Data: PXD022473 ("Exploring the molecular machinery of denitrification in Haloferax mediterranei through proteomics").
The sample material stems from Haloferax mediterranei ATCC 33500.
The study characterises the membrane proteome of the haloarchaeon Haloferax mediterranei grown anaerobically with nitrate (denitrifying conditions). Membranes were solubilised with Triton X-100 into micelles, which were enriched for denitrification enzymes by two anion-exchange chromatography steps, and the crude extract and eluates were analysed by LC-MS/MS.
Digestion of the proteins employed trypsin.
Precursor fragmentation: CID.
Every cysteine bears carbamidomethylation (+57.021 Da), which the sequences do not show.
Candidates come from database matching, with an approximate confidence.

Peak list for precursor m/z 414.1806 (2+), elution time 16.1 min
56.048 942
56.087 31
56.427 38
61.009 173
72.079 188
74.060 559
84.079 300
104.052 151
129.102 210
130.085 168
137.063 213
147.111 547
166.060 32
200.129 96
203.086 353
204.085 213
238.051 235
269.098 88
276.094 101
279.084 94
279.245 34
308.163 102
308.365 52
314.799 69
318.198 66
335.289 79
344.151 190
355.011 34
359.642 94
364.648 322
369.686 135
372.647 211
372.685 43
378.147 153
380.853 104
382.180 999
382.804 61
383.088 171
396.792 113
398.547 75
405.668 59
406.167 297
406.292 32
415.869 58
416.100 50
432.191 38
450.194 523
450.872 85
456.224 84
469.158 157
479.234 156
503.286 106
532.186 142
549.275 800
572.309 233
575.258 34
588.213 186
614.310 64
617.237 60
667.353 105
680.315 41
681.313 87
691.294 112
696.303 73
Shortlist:
* M[Oxidation]MVDGMK: 45%
* MM[Oxidation]VDGMK: 40%
The site of the modification is ambiguous.
Organism: Haloferax mediterranei
Observed mass: 826.347 Da
Fragment ions (best match): 549.275 -> y5 | 147.111 -> y1 | 450.194 -> y4 | 84.079 -> immonium K-NH3 | 129.102 -> y1-H2O | 72.079 -> immonium V | 130.085 -> y1-NH3 | 378.147 -> b3 | 104.052 -> immonium M | 532.186 -> b5-H2O | 279.084 -> b2 | 617.237 -> b6-CH4SO | 405.668 -> prec-NH3++ | 680.315 -> y6 | 432.191 -> y4-H2O